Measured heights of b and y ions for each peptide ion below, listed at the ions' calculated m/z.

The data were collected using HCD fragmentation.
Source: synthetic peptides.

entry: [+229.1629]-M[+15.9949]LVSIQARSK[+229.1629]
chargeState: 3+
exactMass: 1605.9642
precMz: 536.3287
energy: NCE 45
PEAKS
310.208;0.06 [y3++]
345.727;0.12 [y4++]
376.276;0.61 [y1]
377.206;0.19 [b1]
409.756;0.08 [y5++]
463.308;1.00 [y2]
466.298;0.25 [y6++]
490.290;0.17 [b2]
509.814;0.19 [y7++]
559.348;0.32 [y8++]
572.839;0.01 [b8++]
589.358;0.12 [b3]
615.890;0.38 [y9++]
619.409;0.05 [y3]
676.390;0.15 [b4]
690.446;0.08 [y4]
789.474;0.03 [b5]
818.505;0.13 [y5]
931.589;0.08 [y6]
988.570;0.01 [b7]
1018.621;0.30 [y7]
1117.689;0.12 [y8]
1144.671;0.01 [b8]

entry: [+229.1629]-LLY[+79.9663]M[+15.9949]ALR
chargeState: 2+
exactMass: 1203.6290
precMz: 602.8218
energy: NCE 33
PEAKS
175.119;1.00 [y1]
288.203;0.21 [y2]
343.254;0.38 [b1]
359.240;0.08 [y3]
456.338;0.24 [b2]
506.276;0.01 [y4]
699.368;0.10 [b3]
749.305;0.02 [y5]
846.403;0.05 [b4]
862.389;0.07 [y6]
917.440;0.14 [b5]
1030.525;0.11 [b6]

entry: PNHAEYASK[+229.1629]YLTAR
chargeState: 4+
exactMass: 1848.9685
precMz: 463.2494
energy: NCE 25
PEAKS
175.085;0.01 [b3++]
175.119;0.10 [y1]
210.603;0.03 [b4++]
212.103;0.01 [b2]
230.648;0.01 [y4++]
246.156;0.04 [y2]
275.124;0.19 [b5++]
312.179;0.03 [y5++]
347.204;0.37 [y3]
349.162;0.09 [b3]
356.552;0.01 [y7+++]
356.656;0.20 [b6++]
392.175;0.09 [b7++]
409.882;0.08 [b9+++]
420.199;0.03 [b4]
434.585;0.02 [y9+++]
435.691;0.04 [b8++]
460.288;0.25 [y4]
464.237;0.02 [b10+++]
490.808;0.26 [y6++]
534.324;1.00 [y7++]
546.965;0.02 [y12+++]
549.242;0.28 [b5]
569.843;0.59 [y8++]
584.979;0.07 [y13+++]
614.320;0.28 [b9++]
623.351;0.28 [y5]
651.374;0.34 [y9++]
695.851;0.14 [b10++]
712.305;0.16 [b6]
715.896;0.07 [y10++]
751.414;0.03 [y11++]
783.342;0.05 [b7]